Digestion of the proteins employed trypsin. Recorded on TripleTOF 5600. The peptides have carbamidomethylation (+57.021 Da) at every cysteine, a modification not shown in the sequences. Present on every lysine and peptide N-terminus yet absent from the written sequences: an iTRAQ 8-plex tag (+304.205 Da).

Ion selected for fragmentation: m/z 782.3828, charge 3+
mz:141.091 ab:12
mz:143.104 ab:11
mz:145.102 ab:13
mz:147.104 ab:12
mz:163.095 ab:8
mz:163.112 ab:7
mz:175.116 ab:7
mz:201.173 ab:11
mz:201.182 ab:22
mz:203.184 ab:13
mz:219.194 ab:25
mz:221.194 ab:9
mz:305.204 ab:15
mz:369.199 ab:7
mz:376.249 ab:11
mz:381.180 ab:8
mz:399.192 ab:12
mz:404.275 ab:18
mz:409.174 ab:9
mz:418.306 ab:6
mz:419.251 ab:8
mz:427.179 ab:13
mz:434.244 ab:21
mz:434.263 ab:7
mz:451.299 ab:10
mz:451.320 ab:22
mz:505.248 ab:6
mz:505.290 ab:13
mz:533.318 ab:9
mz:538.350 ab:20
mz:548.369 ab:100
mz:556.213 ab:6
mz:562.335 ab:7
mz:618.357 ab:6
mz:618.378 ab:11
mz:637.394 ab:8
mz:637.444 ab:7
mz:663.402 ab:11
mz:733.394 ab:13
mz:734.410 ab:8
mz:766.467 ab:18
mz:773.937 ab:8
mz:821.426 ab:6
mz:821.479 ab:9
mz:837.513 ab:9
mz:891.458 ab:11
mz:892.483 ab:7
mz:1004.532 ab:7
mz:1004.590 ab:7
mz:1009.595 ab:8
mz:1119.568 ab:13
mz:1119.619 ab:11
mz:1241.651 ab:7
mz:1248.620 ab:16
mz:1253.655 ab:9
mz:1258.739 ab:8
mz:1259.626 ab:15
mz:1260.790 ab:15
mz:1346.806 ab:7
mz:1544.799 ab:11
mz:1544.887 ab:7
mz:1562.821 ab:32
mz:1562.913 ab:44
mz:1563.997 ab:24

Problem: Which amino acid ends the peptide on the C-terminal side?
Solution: Lysine, i.e. K.

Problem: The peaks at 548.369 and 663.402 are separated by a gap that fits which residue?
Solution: They sit 115.033 apart, and that matches aspartate (D) (residue mass 115.027).

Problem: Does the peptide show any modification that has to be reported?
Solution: Yes, the peptide carries deamidation on N4 and oxidation on M11.

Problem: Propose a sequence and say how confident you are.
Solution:
1. EALN[Deamidated]SALDEEM[Oxidation]SADPK (confidence 0.99)

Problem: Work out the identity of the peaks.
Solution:
- b1, 434.263
- y1, 451.320
- b2, 505.290
- y2, 548.369
- b3, 618.378
- y3, 663.402
- b4, 733.394
- y5, 821.479
- b6, 891.458
- b8, 1119.568
- b9, 1248.620

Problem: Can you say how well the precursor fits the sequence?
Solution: Calculation gives m/z 782.3928, hence an error of -12.8 ppm.

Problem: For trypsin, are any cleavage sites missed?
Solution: Zero.

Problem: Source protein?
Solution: Pyruvate dehydrogenase E1 component subunit beta (Ahy_B04g071998, A0A444ZM49), residues 31 to 46 (shared; other genes: 3).

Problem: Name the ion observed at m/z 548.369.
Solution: m/z 548.369 corresponds to y2, i.e. the last 2 residues (PK), charge 1+.